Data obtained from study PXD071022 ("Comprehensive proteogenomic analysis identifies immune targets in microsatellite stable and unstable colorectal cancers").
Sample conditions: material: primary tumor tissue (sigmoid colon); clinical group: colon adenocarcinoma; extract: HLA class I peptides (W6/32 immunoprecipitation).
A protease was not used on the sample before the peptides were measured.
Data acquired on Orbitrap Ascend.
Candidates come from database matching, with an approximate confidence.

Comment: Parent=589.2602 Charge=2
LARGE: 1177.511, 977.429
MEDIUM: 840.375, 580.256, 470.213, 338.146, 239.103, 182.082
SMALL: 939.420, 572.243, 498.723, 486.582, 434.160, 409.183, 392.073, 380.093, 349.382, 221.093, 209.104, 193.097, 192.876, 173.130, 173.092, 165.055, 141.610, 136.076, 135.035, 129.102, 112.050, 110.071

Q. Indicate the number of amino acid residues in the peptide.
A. It contains 11 residues.

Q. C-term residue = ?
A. Y (tyrosine).

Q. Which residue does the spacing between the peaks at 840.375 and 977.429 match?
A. The gap comes to 137.054. The residue that fits is histidine (H), residue mass 137.059.

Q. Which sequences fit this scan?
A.
  AEHAKDTGEGY	0.99

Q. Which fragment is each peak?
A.
y1: 182.082
y2: 239.103
y8: 840.375
y9: 977.429
b3: 338.146
b4: 409.183
b9: 939.420
b9++: 470.213
b10++: 498.723
y2-H2O: 221.093
a2: 173.092
precursor-H2O++: 580.256
precursor: 1177.511
internal HA: 209.104
imm. H: 110.071
imm. Y: 136.076

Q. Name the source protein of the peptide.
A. Prolyl endopeptidase-like (PREPL, Q4J6C6), residues 665 to 675.

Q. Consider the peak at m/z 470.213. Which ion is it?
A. It is b9++ at m/z 470.213: the first 9 residues (AEHAKDTGE), charge 2+.

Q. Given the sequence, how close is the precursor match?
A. Against the calculated m/z of 589.2596, the error is +0.9 ppm.